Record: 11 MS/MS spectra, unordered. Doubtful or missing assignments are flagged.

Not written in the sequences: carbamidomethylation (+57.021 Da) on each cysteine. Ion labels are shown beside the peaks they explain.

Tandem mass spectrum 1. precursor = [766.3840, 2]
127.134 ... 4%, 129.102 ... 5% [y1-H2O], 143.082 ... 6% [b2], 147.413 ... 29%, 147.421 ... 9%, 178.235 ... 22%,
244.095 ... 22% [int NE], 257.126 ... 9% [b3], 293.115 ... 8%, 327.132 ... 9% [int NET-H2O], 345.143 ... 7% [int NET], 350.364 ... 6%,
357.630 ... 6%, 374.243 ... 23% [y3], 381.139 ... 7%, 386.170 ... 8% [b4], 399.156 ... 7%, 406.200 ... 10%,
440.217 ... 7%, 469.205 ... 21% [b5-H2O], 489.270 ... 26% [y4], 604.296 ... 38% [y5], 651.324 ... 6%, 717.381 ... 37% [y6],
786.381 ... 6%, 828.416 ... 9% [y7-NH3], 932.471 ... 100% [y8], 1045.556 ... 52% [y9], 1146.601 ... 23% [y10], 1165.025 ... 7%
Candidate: AANETISQLN[+0.9840]DVQK, firm
Elemental formula: C63H106N18O26; Theoretical neutral mass: 1530.7526 Da; Observed mass: 1530.753 Da

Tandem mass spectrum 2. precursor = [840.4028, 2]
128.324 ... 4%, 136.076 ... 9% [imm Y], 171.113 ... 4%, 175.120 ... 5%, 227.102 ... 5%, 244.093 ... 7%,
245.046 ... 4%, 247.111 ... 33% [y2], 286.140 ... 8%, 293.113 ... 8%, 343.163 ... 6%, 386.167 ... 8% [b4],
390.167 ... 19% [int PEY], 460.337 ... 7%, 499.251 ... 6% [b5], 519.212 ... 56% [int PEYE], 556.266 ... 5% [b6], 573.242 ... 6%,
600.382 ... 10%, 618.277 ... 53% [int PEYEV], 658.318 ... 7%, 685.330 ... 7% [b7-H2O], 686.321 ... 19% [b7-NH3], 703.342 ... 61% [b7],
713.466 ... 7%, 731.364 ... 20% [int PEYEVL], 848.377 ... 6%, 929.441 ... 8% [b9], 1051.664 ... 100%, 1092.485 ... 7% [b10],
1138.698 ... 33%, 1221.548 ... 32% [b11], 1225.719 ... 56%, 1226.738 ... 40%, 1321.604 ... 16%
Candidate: AGQELGFPEYEVLMP, firm
Elemental formula: C77H114N16O24S; Theoretical neutral mass: 1678.7913 Da; Observed mass: 1678.791 Da

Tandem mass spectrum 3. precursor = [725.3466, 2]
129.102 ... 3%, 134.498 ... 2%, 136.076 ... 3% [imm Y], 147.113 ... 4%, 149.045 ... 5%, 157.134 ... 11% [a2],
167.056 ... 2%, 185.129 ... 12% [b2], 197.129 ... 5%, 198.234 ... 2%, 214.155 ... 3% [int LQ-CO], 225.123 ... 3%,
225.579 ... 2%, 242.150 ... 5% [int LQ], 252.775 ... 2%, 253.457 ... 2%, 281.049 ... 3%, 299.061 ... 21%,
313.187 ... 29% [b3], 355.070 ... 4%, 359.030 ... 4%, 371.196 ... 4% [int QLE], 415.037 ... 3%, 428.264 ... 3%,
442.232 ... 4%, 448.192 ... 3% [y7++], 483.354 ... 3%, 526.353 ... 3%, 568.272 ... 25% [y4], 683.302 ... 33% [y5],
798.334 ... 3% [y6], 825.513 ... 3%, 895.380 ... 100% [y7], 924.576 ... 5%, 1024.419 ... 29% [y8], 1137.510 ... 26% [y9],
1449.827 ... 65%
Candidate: ALQLEPDN[+0.9840]ETYR, firm
Elemental formula: C62H96N16O24; Theoretical neutral mass: 1448.6783 Da; Observed mass: 1448.679 Da

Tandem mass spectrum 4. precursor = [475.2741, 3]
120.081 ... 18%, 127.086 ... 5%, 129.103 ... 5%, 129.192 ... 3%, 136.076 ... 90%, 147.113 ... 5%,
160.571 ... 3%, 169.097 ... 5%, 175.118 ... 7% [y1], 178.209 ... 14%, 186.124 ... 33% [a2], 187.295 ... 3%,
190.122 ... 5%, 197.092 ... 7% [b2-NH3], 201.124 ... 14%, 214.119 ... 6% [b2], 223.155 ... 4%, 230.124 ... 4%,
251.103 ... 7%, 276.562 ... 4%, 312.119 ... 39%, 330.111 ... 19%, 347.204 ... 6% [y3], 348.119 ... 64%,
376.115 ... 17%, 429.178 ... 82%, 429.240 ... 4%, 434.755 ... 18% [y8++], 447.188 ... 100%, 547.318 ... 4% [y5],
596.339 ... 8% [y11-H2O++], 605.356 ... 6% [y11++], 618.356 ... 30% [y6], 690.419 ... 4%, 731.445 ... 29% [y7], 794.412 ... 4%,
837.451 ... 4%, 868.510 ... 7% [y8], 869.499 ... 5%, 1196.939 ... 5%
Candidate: NVEVLHLASLATR as its M+1 isotope, firm
Elemental formula: C62H107N19O19; Theoretical neutral mass: 1421.7991 Da; Observed mass: 1422.800 Da (M+1 peak)

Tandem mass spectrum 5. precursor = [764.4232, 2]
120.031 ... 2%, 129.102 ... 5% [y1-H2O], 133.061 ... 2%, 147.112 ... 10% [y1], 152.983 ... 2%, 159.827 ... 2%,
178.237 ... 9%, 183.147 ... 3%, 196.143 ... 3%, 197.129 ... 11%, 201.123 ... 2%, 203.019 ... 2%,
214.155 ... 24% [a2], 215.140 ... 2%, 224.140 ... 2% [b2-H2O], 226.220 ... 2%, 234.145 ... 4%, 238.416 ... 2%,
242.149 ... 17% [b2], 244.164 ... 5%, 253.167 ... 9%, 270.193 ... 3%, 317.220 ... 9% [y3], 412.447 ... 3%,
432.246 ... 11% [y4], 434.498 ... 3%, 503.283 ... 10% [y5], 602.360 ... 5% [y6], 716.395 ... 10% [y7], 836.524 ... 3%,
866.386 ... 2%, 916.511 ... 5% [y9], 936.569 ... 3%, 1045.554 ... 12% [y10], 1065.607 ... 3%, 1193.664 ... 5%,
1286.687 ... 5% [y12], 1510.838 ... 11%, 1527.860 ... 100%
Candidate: QILQETVNVAN[+0.9840]GLK, firm
Elemental formula: C66H114N18O23; Theoretical neutral mass: 1526.8304 Da; Observed mass: 1526.832 Da

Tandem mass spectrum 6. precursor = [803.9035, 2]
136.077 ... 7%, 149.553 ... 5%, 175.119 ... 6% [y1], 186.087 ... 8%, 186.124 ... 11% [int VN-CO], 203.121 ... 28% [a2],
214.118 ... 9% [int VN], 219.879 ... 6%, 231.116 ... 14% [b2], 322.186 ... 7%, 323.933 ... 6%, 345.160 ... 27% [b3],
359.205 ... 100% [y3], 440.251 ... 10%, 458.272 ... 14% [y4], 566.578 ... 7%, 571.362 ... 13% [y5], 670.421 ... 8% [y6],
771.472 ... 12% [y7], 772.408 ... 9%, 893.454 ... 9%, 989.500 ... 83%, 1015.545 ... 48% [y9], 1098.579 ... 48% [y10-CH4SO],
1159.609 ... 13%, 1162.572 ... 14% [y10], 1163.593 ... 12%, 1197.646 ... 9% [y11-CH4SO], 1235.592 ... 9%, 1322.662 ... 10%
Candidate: MVNVM[+15.9949]DETVLVPSR as its M+1 isotope, firm
Elemental formula: C67H116N18O23S2; Theoretical neutral mass: 1604.7902 Da; Observed mass: 1605.792 Da (M+1 peak)

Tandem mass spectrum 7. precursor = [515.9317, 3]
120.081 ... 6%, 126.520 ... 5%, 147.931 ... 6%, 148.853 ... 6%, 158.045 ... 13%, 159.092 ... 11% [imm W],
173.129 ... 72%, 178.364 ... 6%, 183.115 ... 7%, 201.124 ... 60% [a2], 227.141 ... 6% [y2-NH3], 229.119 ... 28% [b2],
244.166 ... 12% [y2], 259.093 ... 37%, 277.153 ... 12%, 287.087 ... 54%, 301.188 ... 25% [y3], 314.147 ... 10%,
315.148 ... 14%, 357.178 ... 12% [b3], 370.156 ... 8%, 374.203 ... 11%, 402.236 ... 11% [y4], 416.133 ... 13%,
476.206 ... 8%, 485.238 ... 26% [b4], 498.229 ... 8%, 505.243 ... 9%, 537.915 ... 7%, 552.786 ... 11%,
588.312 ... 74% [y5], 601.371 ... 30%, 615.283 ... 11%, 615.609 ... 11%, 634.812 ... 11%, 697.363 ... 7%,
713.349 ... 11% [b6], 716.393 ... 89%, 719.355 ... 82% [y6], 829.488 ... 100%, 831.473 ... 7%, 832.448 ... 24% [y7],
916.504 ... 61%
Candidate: LDQQIDIMWTGPK as its M+1 isotope, firm
Elemental formula: C69H109N17O21S; Theoretical neutral mass: 1543.7705 Da; Observed mass: 1544.773 Da (M+1 peak)

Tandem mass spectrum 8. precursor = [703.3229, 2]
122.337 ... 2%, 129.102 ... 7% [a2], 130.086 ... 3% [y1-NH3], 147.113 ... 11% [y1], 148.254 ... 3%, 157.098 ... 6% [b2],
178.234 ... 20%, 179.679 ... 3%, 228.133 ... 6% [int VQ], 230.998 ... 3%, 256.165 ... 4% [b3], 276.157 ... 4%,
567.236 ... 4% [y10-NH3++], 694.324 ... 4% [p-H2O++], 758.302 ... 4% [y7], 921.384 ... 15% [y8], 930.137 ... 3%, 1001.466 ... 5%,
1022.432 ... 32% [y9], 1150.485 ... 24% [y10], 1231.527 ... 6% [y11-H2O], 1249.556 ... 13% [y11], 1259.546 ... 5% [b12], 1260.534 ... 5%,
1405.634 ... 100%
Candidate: GVVQTYGACATEK plus a sodium ion in place of a proton (+21.982 Da), site not determined, good
Observed mass: 1404.631 Da

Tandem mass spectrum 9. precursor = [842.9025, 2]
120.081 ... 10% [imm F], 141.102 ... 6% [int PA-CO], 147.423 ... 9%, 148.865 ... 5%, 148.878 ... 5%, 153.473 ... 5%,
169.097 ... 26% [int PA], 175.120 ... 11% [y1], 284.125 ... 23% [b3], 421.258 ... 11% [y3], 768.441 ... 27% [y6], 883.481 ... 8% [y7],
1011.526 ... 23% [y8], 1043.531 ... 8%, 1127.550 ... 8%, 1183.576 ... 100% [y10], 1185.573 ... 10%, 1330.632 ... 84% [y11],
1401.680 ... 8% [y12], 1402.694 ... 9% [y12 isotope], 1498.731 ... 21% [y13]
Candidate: ADPAFGN[+0.9840]QDSFIFVR, firm
Elemental formula: C77H109N19O24; Theoretical neutral mass: 1683.7893 Da; Observed mass: 1683.790 Da

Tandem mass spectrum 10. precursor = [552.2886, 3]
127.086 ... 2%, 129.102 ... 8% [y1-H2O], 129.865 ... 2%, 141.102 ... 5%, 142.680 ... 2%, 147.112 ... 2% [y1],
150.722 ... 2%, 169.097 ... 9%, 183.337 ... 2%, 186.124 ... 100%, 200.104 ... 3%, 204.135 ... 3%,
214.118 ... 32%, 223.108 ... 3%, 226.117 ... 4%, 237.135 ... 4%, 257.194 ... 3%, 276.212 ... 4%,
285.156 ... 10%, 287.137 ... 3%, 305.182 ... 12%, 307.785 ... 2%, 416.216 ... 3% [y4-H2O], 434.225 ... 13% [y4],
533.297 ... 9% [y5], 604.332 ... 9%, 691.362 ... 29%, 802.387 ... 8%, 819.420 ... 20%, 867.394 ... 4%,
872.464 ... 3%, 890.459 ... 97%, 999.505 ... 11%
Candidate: EARSSYTLNVVATDK as its M+1 isotope, speculative
Observed mass: 1653.844 Da (M+1 peak)

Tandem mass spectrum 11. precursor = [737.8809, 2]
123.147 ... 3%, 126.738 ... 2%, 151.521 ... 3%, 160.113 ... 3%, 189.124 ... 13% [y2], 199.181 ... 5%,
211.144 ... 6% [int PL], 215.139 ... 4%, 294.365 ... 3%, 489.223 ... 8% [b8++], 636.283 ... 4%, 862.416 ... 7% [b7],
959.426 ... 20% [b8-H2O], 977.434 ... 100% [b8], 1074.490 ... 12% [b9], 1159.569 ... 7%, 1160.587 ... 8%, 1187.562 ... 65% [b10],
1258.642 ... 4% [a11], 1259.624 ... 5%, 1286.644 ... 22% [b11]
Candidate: DNIRDFTDPLVVA, good
Elemental formula: C65H103N17O22; Theoretical neutral mass: 1473.7464 Da; Observed mass: 1473.747 Da

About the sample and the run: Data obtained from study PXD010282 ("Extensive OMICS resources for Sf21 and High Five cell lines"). Species listed for the study: Spodoptera frugiperda and Trichoplusia ni. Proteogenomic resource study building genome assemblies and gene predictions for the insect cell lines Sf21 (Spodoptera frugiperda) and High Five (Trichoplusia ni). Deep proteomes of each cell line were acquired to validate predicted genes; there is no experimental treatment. The protease used was trypsin. The software merged each recognised isotope cluster into one peak at charge 1.